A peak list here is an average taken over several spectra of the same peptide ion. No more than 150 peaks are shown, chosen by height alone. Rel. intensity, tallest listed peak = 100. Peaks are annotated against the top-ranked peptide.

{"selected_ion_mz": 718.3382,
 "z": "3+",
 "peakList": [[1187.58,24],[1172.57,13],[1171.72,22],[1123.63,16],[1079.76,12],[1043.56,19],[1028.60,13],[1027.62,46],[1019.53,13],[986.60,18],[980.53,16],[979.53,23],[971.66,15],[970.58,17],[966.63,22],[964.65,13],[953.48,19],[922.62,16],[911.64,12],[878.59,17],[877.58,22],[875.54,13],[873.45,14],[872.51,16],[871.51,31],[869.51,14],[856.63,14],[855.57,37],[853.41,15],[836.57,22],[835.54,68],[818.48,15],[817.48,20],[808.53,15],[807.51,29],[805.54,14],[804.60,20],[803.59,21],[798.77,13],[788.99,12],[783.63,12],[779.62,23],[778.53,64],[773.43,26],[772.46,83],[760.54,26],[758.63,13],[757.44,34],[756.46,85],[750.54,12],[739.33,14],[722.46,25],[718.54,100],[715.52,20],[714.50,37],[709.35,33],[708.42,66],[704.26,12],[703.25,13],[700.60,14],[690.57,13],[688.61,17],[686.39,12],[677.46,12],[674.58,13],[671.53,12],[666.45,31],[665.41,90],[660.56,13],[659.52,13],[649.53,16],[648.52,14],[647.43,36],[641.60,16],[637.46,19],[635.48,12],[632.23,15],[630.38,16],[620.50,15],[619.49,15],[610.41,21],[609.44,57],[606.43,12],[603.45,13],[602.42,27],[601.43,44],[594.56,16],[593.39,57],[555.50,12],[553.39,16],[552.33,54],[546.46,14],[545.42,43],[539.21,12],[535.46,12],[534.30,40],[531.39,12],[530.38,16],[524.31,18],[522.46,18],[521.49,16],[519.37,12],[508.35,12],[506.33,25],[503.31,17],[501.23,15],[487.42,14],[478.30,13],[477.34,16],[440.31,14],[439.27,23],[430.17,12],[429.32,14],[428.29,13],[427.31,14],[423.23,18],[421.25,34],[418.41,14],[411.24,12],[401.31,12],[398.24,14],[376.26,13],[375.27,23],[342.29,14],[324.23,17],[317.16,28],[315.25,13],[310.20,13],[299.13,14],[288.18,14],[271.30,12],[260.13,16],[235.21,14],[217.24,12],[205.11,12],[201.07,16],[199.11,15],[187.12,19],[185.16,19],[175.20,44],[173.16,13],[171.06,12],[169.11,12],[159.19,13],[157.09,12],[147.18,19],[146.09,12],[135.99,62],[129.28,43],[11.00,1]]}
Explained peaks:
135.99	Imm-Y
159.19	a2
169.11	b2-H2O
175.20	y1
187.12	b2
271.30	y2-NH3
324.23	b3
375.27	y3
418.41	b8++
421.25	b4-H2O
439.27	b4
506.33	y4
534.30	b5-H2O
535.46	b5-H2O isotope
552.33	b5
553.39	b5 isotope
593.39	y5
594.56	y5 isotope
647.43	b6-H2O
648.52	b6-H2O isotope
665.41	b6
666.45	b6 isotope
688.61	y13++
756.46	y6
757.44	y6 isotope
778.53	b7
779.62	b7 isotope
817.48	b8-H2O
835.54	b8
836.57	b8 isotope
855.57	y7
856.63	y7 isotope
953.48	y8-NH3
970.58	y8
1027.62	y9
1028.60	y9 isotope
1171.72	y11
1172.57	y11 isotope
Call: EGHDLIIGM[+15.9949]GSGDVYSMSLR, probability 80% or EGHDLIIGMGSGDVYSM[+15.9949]SLR, probability 15%

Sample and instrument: Source organism: Zea mays. Dissociation method: HCD. Fragments were measured at unit resolution, so match them within 0.5 m/z.